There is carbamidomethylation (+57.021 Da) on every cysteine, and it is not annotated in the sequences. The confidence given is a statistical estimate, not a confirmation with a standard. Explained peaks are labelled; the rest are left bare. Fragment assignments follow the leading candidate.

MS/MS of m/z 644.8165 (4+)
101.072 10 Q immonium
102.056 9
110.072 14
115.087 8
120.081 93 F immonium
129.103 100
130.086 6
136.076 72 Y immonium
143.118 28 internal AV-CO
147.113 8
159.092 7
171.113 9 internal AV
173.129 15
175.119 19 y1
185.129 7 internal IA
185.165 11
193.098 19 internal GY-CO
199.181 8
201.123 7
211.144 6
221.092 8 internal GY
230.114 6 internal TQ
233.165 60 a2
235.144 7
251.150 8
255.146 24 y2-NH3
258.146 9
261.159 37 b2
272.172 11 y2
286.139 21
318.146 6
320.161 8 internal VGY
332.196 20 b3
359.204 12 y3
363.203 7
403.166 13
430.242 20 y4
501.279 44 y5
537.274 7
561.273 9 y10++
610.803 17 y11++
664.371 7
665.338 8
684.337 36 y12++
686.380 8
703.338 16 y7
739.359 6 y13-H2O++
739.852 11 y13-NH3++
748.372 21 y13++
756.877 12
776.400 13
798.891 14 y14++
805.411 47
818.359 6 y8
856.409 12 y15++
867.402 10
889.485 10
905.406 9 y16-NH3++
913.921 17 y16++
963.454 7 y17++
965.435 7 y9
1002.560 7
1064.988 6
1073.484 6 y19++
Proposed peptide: FIAVGYVDDTQFVRFDSDAASPR [almost certain, 99%]
Mods: none | Chemical formula: C116H170N30O37 | Monoisotopic mass: 2575.2343 Da | Precursor mass error: +1.0 ppm | Observed mass: 2575.237 Da

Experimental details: The biological material was derived from Homo sapiens. Conditions of this sample: material: peripheral blood mononuclear cells; treatment: inflammatory stimulation; extract: cytoplasmic protein fraction; method: Q Exactive, shotgun LC-MS/MS. Peptides were fragmented with HCD.